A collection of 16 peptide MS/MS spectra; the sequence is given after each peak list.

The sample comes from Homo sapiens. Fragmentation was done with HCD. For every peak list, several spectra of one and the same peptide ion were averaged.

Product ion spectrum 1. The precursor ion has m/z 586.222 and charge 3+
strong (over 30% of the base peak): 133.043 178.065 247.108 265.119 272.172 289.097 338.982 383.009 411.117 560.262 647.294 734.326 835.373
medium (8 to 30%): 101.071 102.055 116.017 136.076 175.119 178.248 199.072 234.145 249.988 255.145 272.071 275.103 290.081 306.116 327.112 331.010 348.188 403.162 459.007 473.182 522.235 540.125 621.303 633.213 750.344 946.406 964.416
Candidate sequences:
- C[Carbamidomethyl]QPSC[Carbamidomethyl]C[Carbamidomethyl]ETSSC[Carbamidomethyl]QPR | almost certain, 99%
Peak assignments: 175.119 y(1) | 272.172 y(2) | 560.262 y(4) | 647.294 y(5) | 734.326 y(6) | 835.373 y(7) | 964.416 y(8) | 289.097 b(2) | 473.182 b(4) | 633.213 b(5) | 255.145 y(2)-NH3 | 946.406 y(8)-H2O | 272.071 b(2)-NH3 | 133.043 a(1) | 290.081 internal C[Carbamidomethyl]E | 101.071 imm Q | 102.055 imm E

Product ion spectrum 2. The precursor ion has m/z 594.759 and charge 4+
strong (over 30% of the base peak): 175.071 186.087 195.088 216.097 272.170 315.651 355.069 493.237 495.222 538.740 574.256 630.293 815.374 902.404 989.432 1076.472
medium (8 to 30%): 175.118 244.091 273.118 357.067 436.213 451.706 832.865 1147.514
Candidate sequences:
- SSSQGQHGSTSGQASSSGQHGSSSR | highly likely, 90%
Peak assignments: 175.118 y(1) | 436.213 y(4) | 493.237 y(5) | 630.293 y(6) | 315.651 y(6)^2 | 815.374 y(8) | 902.404 y(9) | 451.706 y(9)^2 | 989.432 y(10) | 495.222 y(10)^2 | 1076.472 y(11) | 538.740 y(11)^2 | 1147.514 y(12) | 574.256 y(12)^2 | 832.865 y(18)^2 | 175.071 b(2) | 244.091 b(3)-H2O | 186.087 internal QG | 195.088 internal HG | 216.097 internal SQ | 273.118 internal SQG

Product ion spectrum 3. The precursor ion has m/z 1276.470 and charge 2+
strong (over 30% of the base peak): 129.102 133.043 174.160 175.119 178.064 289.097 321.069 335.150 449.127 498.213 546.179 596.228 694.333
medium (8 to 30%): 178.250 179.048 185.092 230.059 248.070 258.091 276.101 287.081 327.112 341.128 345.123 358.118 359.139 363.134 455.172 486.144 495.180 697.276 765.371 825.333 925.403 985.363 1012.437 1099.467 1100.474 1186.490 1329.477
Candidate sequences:
- DLC[Carbamidomethyl]QETC[Carbamidomethyl]C[Carbamidomethyl]RPSC[Carbamidomethyl]C[Carbamidomethyl]QTTC[Carbamidomethyl]C[Carbamidomethyl]R | highly likely, 90%
Peak assignments: 175.119 y(1) | 335.150 y(2) | 495.180 y(3) | 596.228 y(4) | 697.276 y(5) | 825.333 y(6) | 985.363 y(7) | 1329.477 y(10) | 327.112 internal PSC[Carbamidomethyl]-H2O | 345.123 internal PSC[Carbamidomethyl] | 363.134 internal TTC[Carbamidomethyl] | 449.127 internal C[Carbamidomethyl]C[Carbamidomethyl]Q | 133.043 imm C(cam)

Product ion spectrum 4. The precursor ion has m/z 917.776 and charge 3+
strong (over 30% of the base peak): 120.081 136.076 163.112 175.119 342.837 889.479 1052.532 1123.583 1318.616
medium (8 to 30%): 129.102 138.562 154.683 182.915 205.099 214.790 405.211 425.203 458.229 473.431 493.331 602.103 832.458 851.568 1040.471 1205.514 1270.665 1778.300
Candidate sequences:
- KDVTGPDEESFLYFAYGSNLLTER | highly likely, 90%
Peak assignments: 175.119 y(1) | 405.211 y(3) | 832.458 y(7) | 889.479 y(8) | 1052.532 y(9) | 1123.583 y(10) | 1270.665 y(11) | 1205.514 b(11) | 1318.616 b(12) | 1040.471 b(10)-H2O | 120.081 imm F | 136.076 imm Y

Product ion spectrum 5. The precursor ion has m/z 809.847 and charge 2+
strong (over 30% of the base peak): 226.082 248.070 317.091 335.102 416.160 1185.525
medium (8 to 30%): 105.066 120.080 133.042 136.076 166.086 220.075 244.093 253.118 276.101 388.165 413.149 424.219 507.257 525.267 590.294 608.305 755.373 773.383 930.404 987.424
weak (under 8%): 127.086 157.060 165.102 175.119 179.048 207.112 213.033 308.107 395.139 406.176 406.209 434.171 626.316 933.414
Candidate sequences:
- SC[Carbamidomethyl]SVPTGPATTFC[Carbamidomethyl]SF | almost certain, 99%
Peak assignments: 166.086 y(1) | 253.118 y(2) | 413.149 y(3) | 930.404 y(8) | 987.424 y(9) | 1185.525 y(11) | 248.070 b(2) | 335.102 b(3) | 434.171 b(4) | 395.139 y(3)-H2O | 317.091 b(3)-H2O | 416.160 b(4)-H2O | 220.075 a(2) | 406.176 a(4) | 308.107 internal FC[Carbamidomethyl] | 424.219 internal PTGPA | 525.267 internal PTGPAT | 120.080 imm F | 133.042 imm C(cam)

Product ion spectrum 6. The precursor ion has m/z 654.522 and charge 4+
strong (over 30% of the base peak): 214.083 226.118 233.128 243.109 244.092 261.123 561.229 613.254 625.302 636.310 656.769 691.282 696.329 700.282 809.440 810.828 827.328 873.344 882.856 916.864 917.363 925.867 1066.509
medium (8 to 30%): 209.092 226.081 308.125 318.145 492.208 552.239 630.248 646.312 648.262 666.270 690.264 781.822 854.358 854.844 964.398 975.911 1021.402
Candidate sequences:
- SSSSGPYVSGSGYSSGFGHHESSSGHS | highly likely, 90%
Peak assignments: 243.109 y(2) | 561.229 y(6) | 690.264 y(7) | 827.328 y(8) | 964.398 y(9) | 1021.402 y(10) | 613.254 y(12)^2 | 656.769 y(13)^2 | 700.282 y(14)^2 | 781.822 y(15)^2 | 925.867 y(19)^2 | 666.270 b(7) | 691.282 y(14)-H2O^2 | 873.344 y(18)-H2O^2 | 916.864 y(19)-H2O^2 | 244.092 b(3)-H2O | 648.262 b(7)-H2O | 233.128 internal PY-CO | 261.123 internal PY | 308.125 internal SGY | 318.145 internal GPY | 917.363 y(19)-H2O^2 M+1

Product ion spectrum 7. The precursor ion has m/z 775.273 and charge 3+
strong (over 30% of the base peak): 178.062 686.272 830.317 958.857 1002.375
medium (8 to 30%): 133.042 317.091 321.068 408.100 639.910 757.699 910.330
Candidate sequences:
- C[Carbamidomethyl]C[Carbamidomethyl]SPC[Carbamidomethyl]C[Carbamidomethyl]QPTC[Carbamidomethyl]C[Carbamidomethyl]RTTC[Carbamidomethyl]C[Carbamidomethyl]R | highly likely, 90%
Peak assignments: 686.272 y(10)^2 | 830.317 y(12)^2 | 910.330 y(13)^2 | 958.857 y(14)^2 | 1002.375 y(15)^2 | 321.068 b(2) | 408.100 b(3) | 133.042 a(1)

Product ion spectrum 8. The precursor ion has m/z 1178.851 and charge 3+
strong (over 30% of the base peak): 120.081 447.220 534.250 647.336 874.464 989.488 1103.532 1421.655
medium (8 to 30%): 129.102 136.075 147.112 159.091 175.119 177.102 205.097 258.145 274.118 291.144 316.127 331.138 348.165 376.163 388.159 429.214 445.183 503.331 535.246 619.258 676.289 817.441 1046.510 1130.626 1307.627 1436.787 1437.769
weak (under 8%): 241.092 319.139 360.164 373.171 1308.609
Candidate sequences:
- SFGGGSFGGGSFGGGGFGGGGFGGGFGGGFGGDGGLLSGNEK | highly likely, 90%
Peak assignments: 147.112 y(1) | 447.220 y(4) | 534.250 y(5) | 647.336 y(6) | 817.441 y(8) | 874.464 y(9) | 989.488 y(10) | 1046.510 y(11) | 1103.532 y(12) | 1307.627 y(14) | 1421.655 y(16) | 129.102 y(1)-H2O | 258.145 y(2)-H2O | 373.171 y(3)-NH3 | 429.214 y(4)-H2O | 274.118 b(3)-H2O | 331.138 b(4)-H2O | 388.159 b(5)-H2O | 177.102 internal FG-CO | 205.097 internal FG | 319.139 internal FGGG | 120.081 imm F | 535.246 y(5) M+1

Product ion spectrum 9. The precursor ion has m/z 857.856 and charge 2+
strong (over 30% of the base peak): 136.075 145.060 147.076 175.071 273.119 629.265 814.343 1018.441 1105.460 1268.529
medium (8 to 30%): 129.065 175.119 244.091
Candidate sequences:
- SSSGQYSGFGQHGSGSGQ | highly likely, 90%
Peak assignments: 147.076 y(1) | 629.265 y(7) | 814.343 y(9) | 1018.441 y(11) | 1105.460 y(12) | 1268.529 y(13) | 175.071 b(2) | 129.065 y(1)-H2O | 273.119 y(3)-H2O | 244.091 b(3)-H2O | 145.060 internal SG | 136.075 imm Y

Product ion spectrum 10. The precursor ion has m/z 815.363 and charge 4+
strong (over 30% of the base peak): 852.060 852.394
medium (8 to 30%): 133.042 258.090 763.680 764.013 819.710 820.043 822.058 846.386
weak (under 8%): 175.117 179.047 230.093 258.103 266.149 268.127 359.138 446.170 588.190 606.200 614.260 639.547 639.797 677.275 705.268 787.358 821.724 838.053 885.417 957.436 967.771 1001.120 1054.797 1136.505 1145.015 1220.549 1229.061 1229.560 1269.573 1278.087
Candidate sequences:
- PC[Carbamidomethyl]TSC[Carbamidomethyl]VPPAPC[Carbamidomethyl]TPC[Carbamidomethyl]APRPRC[Carbamidomethyl]GPC[Carbamidomethyl]NSFVR | highly likely, 90%
Peak assignments: 175.117 y(1) | 1145.015 y(19)^2 | 763.680 y(19)^3 | 787.358 y(20)^3 | 1229.061 y(21)^2 | 819.710 y(21)^3 | 852.060 y(22)^3 | 1001.120 y(26)^3 | 258.090 b(2) | 359.138 b(3) | 446.170 b(4) | 606.200 b(5) | 705.268 b(6) | 957.436 y(16)-NH3^2 | 1136.505 y(19)-NH3^2 | 1220.549 y(21)-NH3^2 | 588.190 b(5)-H2O | 230.093 a(2) | 677.275 a(6) | 266.149 internal PPA | 133.042 imm C(cam) | 764.013 y(19)^3 M+1 | 820.043 y(21)^3 M+1 | 852.394 y(22)^3 M+1 | 1229.560 y(21)^2 M+1

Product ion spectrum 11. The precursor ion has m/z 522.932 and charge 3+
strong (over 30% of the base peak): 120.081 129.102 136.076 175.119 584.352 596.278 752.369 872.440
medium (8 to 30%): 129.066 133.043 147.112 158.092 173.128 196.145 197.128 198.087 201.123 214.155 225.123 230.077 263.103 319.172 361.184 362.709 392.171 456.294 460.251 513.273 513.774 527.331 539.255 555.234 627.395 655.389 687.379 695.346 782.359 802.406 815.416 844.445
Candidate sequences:
- RVSLAGAC[Carbamidomethyl]GVGGYGSR | almost certain, 99%
Peak assignments: 175.119 y(1) | 319.172 y(3) | 539.255 y(5) | 596.278 y(6) | 695.346 y(7) | 752.369 y(8) | 456.294 b(4) | 527.331 b(5) | 584.352 b(6) | 655.389 b(7) | 815.416 b(8) | 872.440 b(9) | 158.092 y(1)-NH3 | 120.081 b(2)-NH3^2 | 627.395 a(7) | 844.445 a(9) | 129.066 internal AG | 173.128 internal SL-CO | 201.123 internal SL | 133.043 imm C(cam) | 136.076 imm Y

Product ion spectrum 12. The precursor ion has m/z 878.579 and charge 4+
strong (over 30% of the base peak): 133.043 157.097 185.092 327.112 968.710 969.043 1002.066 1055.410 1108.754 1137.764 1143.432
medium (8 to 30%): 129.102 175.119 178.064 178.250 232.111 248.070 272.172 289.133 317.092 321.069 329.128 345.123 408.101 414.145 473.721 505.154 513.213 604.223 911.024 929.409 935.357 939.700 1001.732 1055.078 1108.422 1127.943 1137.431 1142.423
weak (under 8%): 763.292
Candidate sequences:
- PSC[Carbamidomethyl]C[Carbamidomethyl]VSSC[Carbamidomethyl]C[Carbamidomethyl]KPQC[Carbamidomethyl]C[Carbamidomethyl]QSMC[Carbamidomethyl]C[Carbamidomethyl]QPTC[Carbamidomethyl]C[Carbamidomethyl]RPR | highly likely, 90%
Peak assignments: 175.119 y(1) | 272.172 y(2) | 473.721 y(7)^2 | 1143.432 y(17)^2 | 185.092 b(2) | 345.123 b(3) | 505.154 b(4) | 604.223 b(5) | 929.409 y(7)-NH3 | 327.112 b(3)-H2O | 157.097 a(2) | 408.101 internal SC[Carbamidomethyl]C[Carbamidomethyl] | 133.043 imm C(cam)

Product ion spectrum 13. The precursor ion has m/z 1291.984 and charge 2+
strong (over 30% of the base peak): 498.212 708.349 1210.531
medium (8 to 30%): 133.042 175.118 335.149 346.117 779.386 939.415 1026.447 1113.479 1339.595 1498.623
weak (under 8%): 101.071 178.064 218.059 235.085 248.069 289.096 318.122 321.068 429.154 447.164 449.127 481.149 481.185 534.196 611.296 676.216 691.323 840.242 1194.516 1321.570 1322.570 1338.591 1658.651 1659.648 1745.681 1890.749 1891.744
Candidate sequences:
- C[Carbamidomethyl]GQTSC[Carbamidomethyl]GSSC[Carbamidomethyl]C[Carbamidomethyl]QPSSC[Carbamidomethyl]APIYC[Carbamidomethyl]R | almost certain, 99%
Peak assignments: 175.118 y(1) | 335.149 y(2) | 498.212 y(3) | 611.296 y(4) | 708.349 y(5) | 779.386 y(6) | 939.415 y(7) | 1026.447 y(8) | 1113.479 y(9) | 1210.531 y(10) | 1338.591 y(11) | 1498.623 y(12) | 1658.651 y(13) | 1745.681 y(14) | 218.059 b(2) | 346.117 b(3) | 447.164 b(4) | 534.196 b(5) | 481.185 y(3)-NH3 | 691.323 y(5)-NH3 | 1321.570 y(11)-NH3 | 429.154 b(4)-H2O | 676.216 b(6)-H2O | 133.042 a(1) | 318.122 a(3) | 248.069 internal SC[Carbamidomethyl] | 289.096 internal C[Carbamidomethyl]Q | 321.068 internal C[Carbamidomethyl]C[Carbamidomethyl] | 449.127 internal C[Carbamidomethyl]C[Carbamidomethyl]Q | 101.071 imm Q | 1322.570 y(11)-NH3 M+1 | 1339.595 y(11) M+1 | 1659.648 y(13) M+1

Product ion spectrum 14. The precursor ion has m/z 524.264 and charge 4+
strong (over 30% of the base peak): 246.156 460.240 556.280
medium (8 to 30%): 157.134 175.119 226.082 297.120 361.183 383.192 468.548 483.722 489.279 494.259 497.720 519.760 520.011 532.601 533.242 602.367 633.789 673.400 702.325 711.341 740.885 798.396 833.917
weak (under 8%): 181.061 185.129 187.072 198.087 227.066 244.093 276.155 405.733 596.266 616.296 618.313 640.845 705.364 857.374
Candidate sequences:
- QDAIADAEQRGEHALKDAR | almost certain, 99%
Peak assignments: 175.119 y(1) | 246.156 y(2) | 361.183 y(3) | 489.279 y(4) | 602.367 y(5) | 673.400 y(6) | 405.733 y(7)^2 | 640.845 y(11)^2 | 705.364 y(12)^2 | 740.885 y(13)^2 | 494.259 y(13)^3 | 798.396 y(14)^2 | 532.601 y(14)^3 | 833.917 y(15)^2 | 556.280 y(15)^3 | 244.093 b(2) | 226.082 b(2)-H2O | 227.066 b(2)-NH3 | 297.120 b(3)-H2O | 596.266 b(6)-H2O | 633.789 b(12)-H2O^2 | 702.325 b(13)-H2O^2 | 519.760 precursor-H2O^4 | 520.011 precursor-NH3^4 | 157.134 internal AI-CO | 185.129 internal AI | 187.072 internal DA

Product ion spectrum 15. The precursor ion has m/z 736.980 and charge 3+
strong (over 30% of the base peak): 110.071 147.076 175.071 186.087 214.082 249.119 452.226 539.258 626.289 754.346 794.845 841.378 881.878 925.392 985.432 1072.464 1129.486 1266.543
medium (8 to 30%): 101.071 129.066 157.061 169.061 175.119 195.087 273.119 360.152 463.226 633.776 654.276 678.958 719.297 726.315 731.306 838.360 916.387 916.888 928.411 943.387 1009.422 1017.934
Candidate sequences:
- SSGQSSSHGQHGSGSSQSSGYGR | almost certain, 99%
Peak assignments: 175.119 y(1) | 452.226 y(4) | 539.258 y(5) | 626.289 y(6) | 754.346 y(7) | 841.378 y(8) | 928.411 y(9) | 985.432 y(10) | 1072.464 y(11) | 1129.486 y(12) | 1266.543 y(13) | 633.776 y(13)^2 | 726.315 y(15)^2 | 794.845 y(16)^2 | 838.360 y(17)^2 | 881.878 y(18)^2 | 925.392 y(19)^2 | 678.958 y(21)^3 | 175.071 b(2) | 360.152 b(4) | 943.387 b(10) | 916.387 y(19)-H2O^2 | 916.888 y(19)-NH3^2 | 157.061 b(2)-H2O | 214.082 b(3)-H2O | 147.076 a(2) | 731.306 precursor-NH3^3 | 186.087 internal GQ | 195.087 internal HG | 273.119 internal SGQ | 101.071 imm Q | 110.071 imm H

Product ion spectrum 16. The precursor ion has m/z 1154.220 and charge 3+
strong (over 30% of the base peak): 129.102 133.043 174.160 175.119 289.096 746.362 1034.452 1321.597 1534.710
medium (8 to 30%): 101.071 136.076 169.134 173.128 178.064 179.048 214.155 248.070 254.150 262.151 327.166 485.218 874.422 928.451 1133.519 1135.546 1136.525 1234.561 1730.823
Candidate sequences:
- GISSVC[Carbamidomethyl]QPVGGISTVC[Carbamidomethyl]QPVGGVSTVC[Carbamidomethyl]QPAC[Carbamidomethyl]GVSR | highly likely, 90%
Peak assignments: 175.119 y(1) | 262.151 y(2) | 746.362 y(7) | 874.422 y(8) | 1034.452 y(9) | 1133.519 y(10) | 1234.561 y(11) | 1321.597 y(12) | 1534.710 y(15) | 928.451 b(9) | 1730.823 b(17) | 327.166 b(4)-H2O | 254.150 internal PVG | 289.096 internal C[Carbamidomethyl]Q | 485.218 internal VC[Carbamidomethyl]QP | 101.071 imm Q | 133.043 imm C(cam)